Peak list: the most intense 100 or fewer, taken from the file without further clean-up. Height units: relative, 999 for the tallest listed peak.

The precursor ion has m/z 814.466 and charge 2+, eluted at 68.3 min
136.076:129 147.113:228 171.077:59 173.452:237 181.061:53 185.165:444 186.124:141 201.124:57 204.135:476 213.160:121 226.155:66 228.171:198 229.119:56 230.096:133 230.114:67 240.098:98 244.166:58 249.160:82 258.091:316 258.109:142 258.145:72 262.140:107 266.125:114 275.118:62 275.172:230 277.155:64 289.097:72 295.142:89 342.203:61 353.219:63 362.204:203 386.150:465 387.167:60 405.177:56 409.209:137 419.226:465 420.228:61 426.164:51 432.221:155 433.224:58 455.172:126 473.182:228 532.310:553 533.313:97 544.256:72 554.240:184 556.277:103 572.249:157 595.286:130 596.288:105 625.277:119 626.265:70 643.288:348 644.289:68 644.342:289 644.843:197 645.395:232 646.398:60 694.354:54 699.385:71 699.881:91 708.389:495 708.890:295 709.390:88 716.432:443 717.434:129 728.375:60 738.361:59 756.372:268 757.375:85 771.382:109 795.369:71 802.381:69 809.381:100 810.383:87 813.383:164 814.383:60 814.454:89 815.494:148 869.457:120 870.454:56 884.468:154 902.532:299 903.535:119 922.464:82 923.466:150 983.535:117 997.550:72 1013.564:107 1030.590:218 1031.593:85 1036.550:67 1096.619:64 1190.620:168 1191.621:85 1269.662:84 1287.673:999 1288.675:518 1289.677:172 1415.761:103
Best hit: LVKPC[Carbamidomethyl]QSVAILGSAGK [high, 99%]
Modified residues: carbamidomethylation on C5 | Elemental formula: C71H126N20O21S | Matched intensity: 67% | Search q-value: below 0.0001 | Protein match: L-erythro-3,5-diaminohexanoate dehydrogenase (kdd, Q8RHX3) | Organism: Fusobacterium nucleatum | Neutral mass: 1626.917 Da | Residues whose order the peaks leave open: L1-V2, S7-V8
Peak labels: 147.113 (y1); 185.165 (a2); 186.124 (y2-H2O); 204.135 (y2); 213.160 (b2); 226.155 (int KP); 228.171 (int VK); 230.096 (int PC[Carbamidomethyl]-CO); 258.091 (int PC[Carbamidomethyl]); 258.145 (y3-NH3); 275.172 (y3); 289.097 (int C[Carbamidomethyl]Q); 362.204 (y4); 386.150 (int PC[Carbamidomethyl]Q); 419.226 (y5); 420.228 (y5+i); 473.182 (int PC[Carbamidomethyl]QS); 532.310 (y6); 533.313 (y6+i); 572.249 (int PC[Carbamidomethyl]QSV); 643.288 (int PC[Carbamidomethyl]QSVA); 644.289 (int PC[Carbamidomethyl]QSVA+i); 644.342 (y13^2); 644.843 (y13^2+i); 645.395 (y7); 646.398 (y7+i); 699.385 (y14-H2O^2); 699.881 (y14-NH3^2); 708.389 (y14^2); 708.890 (y14^2+i); 709.390 (y14^2+2i); 716.432 (y8); 717.434 (y8+i); 902.532 (y10); 903.535 (y10+i); 983.535 (b9); 1013.564 (y11-NH3); 1030.590 (y11); 1031.593 (y11+i); 1096.619 (b10); 1190.620 (y12); 1191.621 (y12+i); 1269.662 (y13-H2O); 1287.673 (y13); 1288.675 (y13+i); 1289.677 (y13+2i); 1415.761 (y14)

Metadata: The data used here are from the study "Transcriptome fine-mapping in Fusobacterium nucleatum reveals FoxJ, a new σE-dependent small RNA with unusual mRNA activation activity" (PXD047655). Species sampled: Fusobacterium nucleatum subsp. nucleatum ATCC 23726. Recorded for this sample: strain: ATCC 23726; material: cells; genome: NZ_CP028109.1. Protease for the digest: trypsin. Tandem mass spectra were obtained on Orbitrap Fusion by means of HCD fragmentation.